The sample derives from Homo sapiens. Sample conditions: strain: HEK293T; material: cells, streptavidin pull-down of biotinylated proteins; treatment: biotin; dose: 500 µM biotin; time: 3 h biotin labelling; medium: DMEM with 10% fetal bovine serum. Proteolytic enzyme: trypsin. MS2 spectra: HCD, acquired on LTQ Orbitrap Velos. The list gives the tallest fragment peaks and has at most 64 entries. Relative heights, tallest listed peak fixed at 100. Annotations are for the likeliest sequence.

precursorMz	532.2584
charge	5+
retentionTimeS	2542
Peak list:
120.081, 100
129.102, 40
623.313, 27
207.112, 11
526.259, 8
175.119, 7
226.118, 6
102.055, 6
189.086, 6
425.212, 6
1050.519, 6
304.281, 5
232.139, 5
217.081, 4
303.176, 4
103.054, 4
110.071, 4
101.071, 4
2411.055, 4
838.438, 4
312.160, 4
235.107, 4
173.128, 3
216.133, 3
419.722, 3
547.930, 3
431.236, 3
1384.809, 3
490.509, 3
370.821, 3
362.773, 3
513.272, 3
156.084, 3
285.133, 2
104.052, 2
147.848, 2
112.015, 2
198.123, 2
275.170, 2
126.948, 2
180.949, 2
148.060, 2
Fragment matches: 175.12 = y1 +R, 425.21 = y3 +YS, 526.26 = y4 +T, 623.31 = y5 +P, 312.16 = y5^2, 838.44 = y7 +SK, 419.72 = y7^2, 1050.52 = y9 +PD, 235.11 = b2 +FS, 207.11 = a2, 189.09 = internal SE-28, 198.12 = internal PQ-28, 216.13 = internal SK, 217.08 = internal SE, 226.12 = internal PQ, 285.13 = internal FH, 101.07 = immonium Q, 102.06 = immonium E, 110.07 = immonium H, 120.08 = immonium F
Proposed sequence: FSEEKFHFSDKPQPDSKPTYSR
Assignment confidence: 90%
Precursor error: -0.1 ppm
Bonds covered: 7 of 21
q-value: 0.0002
Organism: Homo sapiens
Precursor neutral mass: 2656.256 Da